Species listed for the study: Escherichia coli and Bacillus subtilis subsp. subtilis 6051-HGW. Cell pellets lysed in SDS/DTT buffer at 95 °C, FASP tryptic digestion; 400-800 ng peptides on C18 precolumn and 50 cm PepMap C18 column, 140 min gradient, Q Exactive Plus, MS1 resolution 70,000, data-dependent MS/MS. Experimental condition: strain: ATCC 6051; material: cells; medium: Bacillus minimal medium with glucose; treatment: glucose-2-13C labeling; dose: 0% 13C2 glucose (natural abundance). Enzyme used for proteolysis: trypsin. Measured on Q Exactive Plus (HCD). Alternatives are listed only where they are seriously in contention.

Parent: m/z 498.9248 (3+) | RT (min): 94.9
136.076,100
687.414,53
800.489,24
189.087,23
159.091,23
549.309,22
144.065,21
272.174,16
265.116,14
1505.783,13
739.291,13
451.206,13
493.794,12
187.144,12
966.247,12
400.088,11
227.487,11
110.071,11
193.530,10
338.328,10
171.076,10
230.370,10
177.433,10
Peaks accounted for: 687.41 = y6+; 800.49 = y7+; 493.79 = y8++; 549.31 = y9-H2O++; 189.09 = a2+; 136.08 = Y immonium; 159.09 = W immonium
Best candidate: DTYEWLEAALKR (good)
PTMs: none
Molecular formula: C68H103N17O21
Precursor mass error: +0.8 ppm
Matched intensity: 57%
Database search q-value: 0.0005
Protein: Putative disulfide oxidoreductase YuzD (yuzD, O32118)
Order not shown by the fragments: D1-E4, E7-R12